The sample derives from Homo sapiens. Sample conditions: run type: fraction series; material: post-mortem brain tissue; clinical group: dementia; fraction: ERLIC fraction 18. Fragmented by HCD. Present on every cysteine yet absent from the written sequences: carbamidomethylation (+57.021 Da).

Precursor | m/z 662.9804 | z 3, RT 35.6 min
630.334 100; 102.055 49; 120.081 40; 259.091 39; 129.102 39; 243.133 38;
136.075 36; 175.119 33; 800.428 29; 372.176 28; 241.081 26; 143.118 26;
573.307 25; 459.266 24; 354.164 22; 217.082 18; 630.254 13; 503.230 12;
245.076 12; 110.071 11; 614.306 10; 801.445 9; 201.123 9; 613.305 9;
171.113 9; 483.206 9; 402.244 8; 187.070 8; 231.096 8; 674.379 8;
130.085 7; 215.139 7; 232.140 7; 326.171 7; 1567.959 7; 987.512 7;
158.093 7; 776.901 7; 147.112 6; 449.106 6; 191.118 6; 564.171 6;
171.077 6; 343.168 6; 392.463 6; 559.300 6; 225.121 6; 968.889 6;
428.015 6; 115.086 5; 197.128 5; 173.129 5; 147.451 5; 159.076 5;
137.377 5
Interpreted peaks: 175.119 is y1, 232.140 is y2, 402.244 is y4, 459.266 is y5, 573.307 is y6, 630.334 is y7, 800.428 is y9, 259.091 is b2, 372.176 is b3, 630.254 is b5, 158.093 is y1-NH3, 613.305 is y7-NH3, 241.081 is b2-H2O, 354.164 is b3-H2O, 483.206 is b4-H2O, 102.055 is a1, 231.096 is a2, 143.118 is int GL-CO, 159.076 is int DA-CO, 171.113 is int GL, 187.070 is int DA, 215.139 is int EL-CO, 217.082 is int ED-CO, 225.121 is int EL-H2O, 243.133 is int EL, 245.076 is int ED
Match: EELEEIEEDAGLGNGGLGR
Estimated confidence: 0.99
Lower-ranked matches: none
Modifications: none; Chemical formula: C81H131N23O35; Precursor error: +0.8 ppm; Share of listed intensity explained: 66%